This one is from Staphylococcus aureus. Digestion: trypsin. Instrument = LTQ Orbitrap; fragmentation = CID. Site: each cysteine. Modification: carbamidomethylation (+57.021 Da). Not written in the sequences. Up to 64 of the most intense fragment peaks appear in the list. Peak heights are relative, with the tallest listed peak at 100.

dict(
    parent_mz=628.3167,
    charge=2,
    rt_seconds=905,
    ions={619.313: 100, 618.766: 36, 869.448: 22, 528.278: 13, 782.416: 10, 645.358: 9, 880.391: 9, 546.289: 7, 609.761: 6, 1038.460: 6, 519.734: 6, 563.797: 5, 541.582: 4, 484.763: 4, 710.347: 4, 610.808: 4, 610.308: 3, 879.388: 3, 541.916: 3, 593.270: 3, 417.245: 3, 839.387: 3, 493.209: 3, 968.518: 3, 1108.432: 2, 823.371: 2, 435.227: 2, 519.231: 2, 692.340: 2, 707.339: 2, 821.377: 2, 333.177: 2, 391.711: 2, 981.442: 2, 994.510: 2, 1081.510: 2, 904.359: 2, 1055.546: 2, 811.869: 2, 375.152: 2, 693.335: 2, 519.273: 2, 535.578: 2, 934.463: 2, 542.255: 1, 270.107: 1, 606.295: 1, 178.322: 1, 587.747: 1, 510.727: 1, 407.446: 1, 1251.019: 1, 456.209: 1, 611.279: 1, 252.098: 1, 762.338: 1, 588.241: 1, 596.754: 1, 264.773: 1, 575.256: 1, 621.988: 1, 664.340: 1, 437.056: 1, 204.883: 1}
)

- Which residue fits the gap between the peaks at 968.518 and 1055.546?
  Here the gap is 87.028, a match for serine (S) with its residue mass of 87.032.

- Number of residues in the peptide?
  11 residues long.

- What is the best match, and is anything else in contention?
  * EASVSHVEIER 99%

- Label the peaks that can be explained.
  b3-H2O+ (270.107); y6++ (391.711); y3+ (417.245); y7++ (435.227); b5-H2O+ (456.209); y8++ (484.763); y9-H2O++ (519.273); y9++ (528.278); y4+ (546.289); y10++ (563.797); b6-H2O+ (593.270); b6+ (611.279); prec-H2O++ (619.313); y5+ (645.358); b7-H2O+ (692.340); b7+ (710.347); y6+ (782.416); b8-H2O+ (821.377); b8+ (839.387); y7+ (869.448); b9-H2O+ (934.463); y8+ (968.518); y9+ (1055.546); b10+ (1081.510)

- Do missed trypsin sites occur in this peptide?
  There are none.

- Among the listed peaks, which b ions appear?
  b6, b7, b8 and b10.